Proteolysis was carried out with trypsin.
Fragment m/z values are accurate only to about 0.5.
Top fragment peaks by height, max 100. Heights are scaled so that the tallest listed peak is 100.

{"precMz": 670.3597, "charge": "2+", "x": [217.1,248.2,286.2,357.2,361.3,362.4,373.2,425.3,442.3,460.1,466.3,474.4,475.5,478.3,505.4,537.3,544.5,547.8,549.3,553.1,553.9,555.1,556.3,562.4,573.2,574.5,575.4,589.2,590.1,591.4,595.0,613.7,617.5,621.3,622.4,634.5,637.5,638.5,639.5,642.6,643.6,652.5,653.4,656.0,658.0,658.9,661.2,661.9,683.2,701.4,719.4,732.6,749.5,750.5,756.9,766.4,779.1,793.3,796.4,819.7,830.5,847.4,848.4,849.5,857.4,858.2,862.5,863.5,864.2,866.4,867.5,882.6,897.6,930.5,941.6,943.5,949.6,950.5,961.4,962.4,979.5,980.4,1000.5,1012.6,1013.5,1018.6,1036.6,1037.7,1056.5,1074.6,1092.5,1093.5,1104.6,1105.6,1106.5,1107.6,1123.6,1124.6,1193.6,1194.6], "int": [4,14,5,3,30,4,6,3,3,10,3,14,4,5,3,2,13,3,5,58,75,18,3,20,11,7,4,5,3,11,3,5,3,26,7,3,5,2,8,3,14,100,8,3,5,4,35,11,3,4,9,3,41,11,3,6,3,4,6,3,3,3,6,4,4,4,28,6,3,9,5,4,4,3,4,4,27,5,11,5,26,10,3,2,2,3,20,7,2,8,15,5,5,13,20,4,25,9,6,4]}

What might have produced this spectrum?
#1 DTSSSIQFIITK (almost certain, 99%)

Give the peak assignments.
ion	m/z
y2+	248.2
y3+	361.3
y4+	474.4
y5+	621.3
y6+	749.5
y7+	862.5
y8+	949.6
y9+	1036.6
y10+	1123.6
y10++	562.4
b2+	217.1
b5+	478.3
b6+	591.4
b7+	719.4
b8+	866.4
b9+	979.5
b10+	1092.5
b11+	1193.6
y9-H2O+	1018.6
y10-H2O+	1105.6
y10-NH3+	1106.5
b3-H2O+	286.2
b4-H2O+	373.2
b5-H2O+	460.1
b6-H2O+	573.2
b8-H2O+	848.4
b9-H2O+	961.4
b10-H2O+	1074.6
p-H2O++	661.2
y3+ M+1	362.4
y5+ M+1	622.4
y6+ M+1	750.5
b8-H2O+ M+1	849.5
y7+ M+1	863.5
b8+ M+1	867.5
y8+ M+1	950.5
b9+ M+1	980.4
y9+ M+1	1037.7
b10+ M+1	1093.5
y10-NH3+ M+1	1107.6
y10+ M+1	1124.6
b11+ M+1	1194.6

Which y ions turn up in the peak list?
y2, y3, y4, y5, y6, y7, y8, y9 and y10.